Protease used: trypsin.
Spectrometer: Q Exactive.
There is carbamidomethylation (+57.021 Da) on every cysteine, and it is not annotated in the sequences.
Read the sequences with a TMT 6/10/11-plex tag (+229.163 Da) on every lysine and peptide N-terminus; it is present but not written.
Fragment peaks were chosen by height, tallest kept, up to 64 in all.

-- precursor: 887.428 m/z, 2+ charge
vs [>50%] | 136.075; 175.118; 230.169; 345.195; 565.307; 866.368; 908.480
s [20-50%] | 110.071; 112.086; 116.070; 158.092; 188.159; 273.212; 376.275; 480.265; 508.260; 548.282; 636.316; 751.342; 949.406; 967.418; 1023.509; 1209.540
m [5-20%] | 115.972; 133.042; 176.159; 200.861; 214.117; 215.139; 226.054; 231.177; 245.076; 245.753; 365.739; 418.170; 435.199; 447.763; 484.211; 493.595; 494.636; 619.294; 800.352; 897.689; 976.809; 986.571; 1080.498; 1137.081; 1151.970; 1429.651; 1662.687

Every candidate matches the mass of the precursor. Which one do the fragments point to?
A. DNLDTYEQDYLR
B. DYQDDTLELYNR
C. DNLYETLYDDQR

It is B, DYQDDTLELYNR. b and y ions with a match: 4 for A, 13 for B and 3 for C.

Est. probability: 0.99
Ion assignments: 112.086: R-NH3 immonium | 136.075: Y immonium | 158.092: y1-NH3 | 175.118: y1 | 215.139: int(TL) | 230.169: tag ion | 345.195: b1 | 435.199: y3-NH3 | 480.265: a2 | 508.260: b2 | 548.282: y4-NH3 | 565.307: y4 | 619.294: b3-NH3 | 636.316: b3 | 751.342: b4 | 866.368: b5 | 908.480: y7 | 949.406: b6-H2O | 967.418: b6 | 1023.509: y8 | 1080.498: b7 | 1209.540: b8 | 1429.651: y11